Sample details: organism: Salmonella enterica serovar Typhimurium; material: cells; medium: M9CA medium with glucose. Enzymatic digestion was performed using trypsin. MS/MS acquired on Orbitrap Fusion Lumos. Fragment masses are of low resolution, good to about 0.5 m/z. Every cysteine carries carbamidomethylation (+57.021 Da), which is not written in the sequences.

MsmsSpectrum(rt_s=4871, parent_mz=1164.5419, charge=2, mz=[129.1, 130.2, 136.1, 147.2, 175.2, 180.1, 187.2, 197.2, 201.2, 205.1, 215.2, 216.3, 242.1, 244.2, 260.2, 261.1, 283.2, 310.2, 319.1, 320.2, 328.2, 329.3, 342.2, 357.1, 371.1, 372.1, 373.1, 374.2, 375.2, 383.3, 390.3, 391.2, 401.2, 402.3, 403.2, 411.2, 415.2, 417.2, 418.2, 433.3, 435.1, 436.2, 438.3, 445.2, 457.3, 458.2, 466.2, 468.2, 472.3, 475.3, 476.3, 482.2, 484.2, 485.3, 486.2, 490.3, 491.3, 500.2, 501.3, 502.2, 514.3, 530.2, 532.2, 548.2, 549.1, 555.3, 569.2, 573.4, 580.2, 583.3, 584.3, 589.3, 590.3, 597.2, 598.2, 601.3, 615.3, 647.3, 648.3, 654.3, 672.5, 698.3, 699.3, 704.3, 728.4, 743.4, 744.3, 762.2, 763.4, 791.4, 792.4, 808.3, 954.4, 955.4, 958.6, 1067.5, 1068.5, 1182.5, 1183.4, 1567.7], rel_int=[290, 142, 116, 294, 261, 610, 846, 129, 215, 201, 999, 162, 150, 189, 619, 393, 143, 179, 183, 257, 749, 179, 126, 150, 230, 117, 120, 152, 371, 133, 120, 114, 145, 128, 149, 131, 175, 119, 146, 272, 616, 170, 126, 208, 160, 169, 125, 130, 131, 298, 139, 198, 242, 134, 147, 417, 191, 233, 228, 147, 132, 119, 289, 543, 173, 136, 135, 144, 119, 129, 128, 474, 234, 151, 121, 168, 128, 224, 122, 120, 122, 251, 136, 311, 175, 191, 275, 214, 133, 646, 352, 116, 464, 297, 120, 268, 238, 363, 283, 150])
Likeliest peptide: TLLM[+15.9949]GDDPTSVDLYSDVDDIK
Posterior probability: 99%
PTMs: oxidation on M4
Chemical formula: C99H158N22O40S
Theoretical neutral mass: 2327.0726 Da
Precursor error: -1.5 ppm
Share of listed intensity explained: 45%
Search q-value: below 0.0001
Precursor neutral mass: 2327.069 Da
Order taken from the database: T1-L2, P8-V11
Explained peaks:
129.1  y1-H2O
136.1  immonium Y
147.2  y1
187.2  a2
197.2  b2-H2O
215.2  b2
260.2  y2
310.2  b3-H2O
328.2  b3
375.2  y3
457.3  b4-H2O
472.3  y4-H2O
475.3  b4
490.3  y4
514.3  b5-H2O
532.2  b5
589.3  y5
590.3  y5 iso1
647.3  b6
648.3  b6 iso1
704.3  y6
744.3  b7-H2O
762.2  b7
791.4  y7
792.4  y7 iso1
954.4  y8
955.4  y8 iso1
1067.5  y9
1182.5  y10
1183.4  y10 iso1